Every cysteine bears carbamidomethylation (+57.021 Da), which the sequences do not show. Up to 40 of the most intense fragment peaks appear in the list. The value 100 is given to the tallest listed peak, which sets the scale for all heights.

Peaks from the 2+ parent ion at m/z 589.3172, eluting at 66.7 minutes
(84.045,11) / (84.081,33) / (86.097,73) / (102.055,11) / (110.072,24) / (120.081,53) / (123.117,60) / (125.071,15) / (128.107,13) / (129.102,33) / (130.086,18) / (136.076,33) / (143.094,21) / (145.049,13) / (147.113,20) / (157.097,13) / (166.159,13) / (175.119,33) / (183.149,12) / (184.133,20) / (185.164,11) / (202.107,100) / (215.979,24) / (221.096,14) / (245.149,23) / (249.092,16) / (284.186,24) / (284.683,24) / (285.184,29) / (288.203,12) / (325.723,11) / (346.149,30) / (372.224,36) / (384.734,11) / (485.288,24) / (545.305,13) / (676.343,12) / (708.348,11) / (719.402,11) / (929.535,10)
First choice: M[Oxidation]TPLSFIPGAK (99%)
Chemical formula: C54H88N12O15S
Precursor mass error: -1.2 ppm
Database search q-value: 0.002
Protein match: C2 domain-containing protein 5 (C2cd5, Q7TPS5)
Location: 894-904
Protein's organism: Mus musculus
Measured neutral mass: 1176.620 Da
Order not shown by the fragments: M1-T2, S5-I7, P8-A10
Interpreted peaks:
84.081,imm. K-NH3
86.097,imm. L/I
120.081,imm. F
129.102,y_1-H2O
130.086,y_1-NH3
147.113,y_1
221.096,a_2
249.092,b_2
346.149,b_3
372.224,y_4
719.402,y_7
929.535,y_9

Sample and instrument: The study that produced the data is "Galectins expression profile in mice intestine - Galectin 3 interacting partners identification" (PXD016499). The biological source of the sample is Mus musculus. The sample: strain: C57BL/6; material: jejunum enterocytes. Cleaved with trypsin. Tandem mass spectra were obtained by HCD.